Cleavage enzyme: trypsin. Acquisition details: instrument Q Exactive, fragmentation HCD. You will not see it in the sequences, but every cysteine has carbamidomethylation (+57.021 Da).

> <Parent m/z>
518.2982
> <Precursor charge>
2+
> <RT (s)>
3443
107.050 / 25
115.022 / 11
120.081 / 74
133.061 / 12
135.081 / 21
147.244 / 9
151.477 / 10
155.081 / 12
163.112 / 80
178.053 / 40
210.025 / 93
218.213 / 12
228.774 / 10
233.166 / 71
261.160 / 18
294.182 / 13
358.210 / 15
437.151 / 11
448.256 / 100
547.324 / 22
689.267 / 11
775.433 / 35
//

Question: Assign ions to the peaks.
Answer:
120.081 → imm. F
155.081 → int(PG)
233.166 → a2
261.160 → b2
294.182 → y2
448.256 → y4
547.324 → y5
775.433 → y7

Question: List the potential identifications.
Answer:
1. LFLDVPGFK - very high

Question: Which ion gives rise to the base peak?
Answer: m/z 448.256 = y4; the last 4 residues (PGFK), charge 1+.

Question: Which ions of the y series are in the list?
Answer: y2, y4, y5 and y7.

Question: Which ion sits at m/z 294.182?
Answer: mz=294.182; ion=y2; description=the last 2 residues (FK), charge 1+